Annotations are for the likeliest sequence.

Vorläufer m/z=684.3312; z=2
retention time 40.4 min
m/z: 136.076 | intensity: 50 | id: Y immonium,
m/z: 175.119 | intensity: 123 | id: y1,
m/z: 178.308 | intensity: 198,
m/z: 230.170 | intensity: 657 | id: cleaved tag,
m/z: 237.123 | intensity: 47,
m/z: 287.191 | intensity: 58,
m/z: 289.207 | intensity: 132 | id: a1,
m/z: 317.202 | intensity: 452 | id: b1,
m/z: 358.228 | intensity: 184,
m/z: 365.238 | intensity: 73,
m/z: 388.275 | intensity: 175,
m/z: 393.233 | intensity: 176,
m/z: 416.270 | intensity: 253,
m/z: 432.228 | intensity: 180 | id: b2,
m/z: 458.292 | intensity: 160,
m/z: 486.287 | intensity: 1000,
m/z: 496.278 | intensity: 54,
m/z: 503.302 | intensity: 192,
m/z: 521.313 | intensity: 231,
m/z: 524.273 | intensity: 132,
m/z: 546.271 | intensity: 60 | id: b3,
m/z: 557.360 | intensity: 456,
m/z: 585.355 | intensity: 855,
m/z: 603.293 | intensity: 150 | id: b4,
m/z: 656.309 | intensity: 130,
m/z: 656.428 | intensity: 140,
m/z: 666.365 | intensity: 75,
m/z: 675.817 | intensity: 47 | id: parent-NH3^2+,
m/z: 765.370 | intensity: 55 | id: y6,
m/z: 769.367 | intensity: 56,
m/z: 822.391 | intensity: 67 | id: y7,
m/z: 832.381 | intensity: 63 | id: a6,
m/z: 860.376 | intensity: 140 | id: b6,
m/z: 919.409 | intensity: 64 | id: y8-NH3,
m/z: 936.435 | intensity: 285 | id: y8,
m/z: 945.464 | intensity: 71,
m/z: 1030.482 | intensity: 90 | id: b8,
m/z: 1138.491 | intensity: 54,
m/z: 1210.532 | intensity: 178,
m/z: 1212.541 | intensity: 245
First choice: [TMT6plex]-SDNGPC[Carbamidomethyl]LGYR - 0.99
Share of listed intensity explained: 33%
Cleavages seen: 7 of 9
Termini: one end was not made by the enzyme

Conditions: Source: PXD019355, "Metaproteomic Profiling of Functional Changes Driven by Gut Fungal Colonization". The sample derives from Mus musculus. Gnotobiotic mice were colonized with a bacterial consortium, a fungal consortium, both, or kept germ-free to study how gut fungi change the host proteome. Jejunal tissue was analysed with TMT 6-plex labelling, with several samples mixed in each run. Conditions of this sample: material: jejunal tissue. Protease: trypsin. The measurements used Orbitrap Fusion Lumos as the mass spectrometer and HCD for fragmentation.